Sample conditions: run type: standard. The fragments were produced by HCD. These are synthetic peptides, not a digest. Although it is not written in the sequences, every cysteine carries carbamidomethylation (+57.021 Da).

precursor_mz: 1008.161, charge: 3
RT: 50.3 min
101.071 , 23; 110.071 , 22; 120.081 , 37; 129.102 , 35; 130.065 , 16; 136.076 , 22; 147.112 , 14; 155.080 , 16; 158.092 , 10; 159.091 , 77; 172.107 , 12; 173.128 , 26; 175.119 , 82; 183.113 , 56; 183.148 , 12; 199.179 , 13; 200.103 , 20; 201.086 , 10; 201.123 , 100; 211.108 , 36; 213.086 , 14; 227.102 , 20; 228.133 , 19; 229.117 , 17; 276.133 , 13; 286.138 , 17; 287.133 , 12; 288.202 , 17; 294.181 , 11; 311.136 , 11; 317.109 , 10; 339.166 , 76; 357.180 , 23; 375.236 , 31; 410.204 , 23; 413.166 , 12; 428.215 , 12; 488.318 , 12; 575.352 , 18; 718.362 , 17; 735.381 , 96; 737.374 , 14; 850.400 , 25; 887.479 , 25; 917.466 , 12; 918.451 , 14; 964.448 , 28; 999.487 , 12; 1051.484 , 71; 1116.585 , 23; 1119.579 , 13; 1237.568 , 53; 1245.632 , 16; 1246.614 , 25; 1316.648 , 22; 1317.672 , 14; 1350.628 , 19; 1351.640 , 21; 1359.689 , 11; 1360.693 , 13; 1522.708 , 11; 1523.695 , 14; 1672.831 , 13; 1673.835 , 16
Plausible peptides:
  EVQAETQGRFQLLGDIWSNDCSLSIR 99%
Modifications: only the fixed ones; Measured neutral mass: 3021.461 Da; Residues whose order the peaks leave open: E1-V2, E5-R9, F10-L13, G14-D15
Fragment ions: Imm-Q = 101.071; Imm-F = 120.081; y1-NH3 = 158.092; Imm-W = 159.091; int. QA-CO = 172.107; y1 = 175.119; int. QA = 200.103; int. AE = 201.086; a2 = 201.123; b2-H2O = 211.108; int. VQ = 228.133; b2 = 229.117; int. FQ = 276.133; int. LGD = 286.138; int. TQG = 287.133; y2 = 288.202; int. SND = 317.109; b3-H2O = 339.166; b3 = 357.180; y3 = 375.236; b4-H2O = 410.204; b4 = 428.215; y4 = 488.318; y5 = 575.352; y6-NH3 = 718.362; y6 = 735.381; y7 = 850.400; y8 = 964.448; b9 = 999.487; y9 = 1051.484; y10 = 1237.568; y11 = 1350.628; y11 13C = 1351.640; y13 = 1522.708; b15 = 1672.831; b15 13C = 1673.835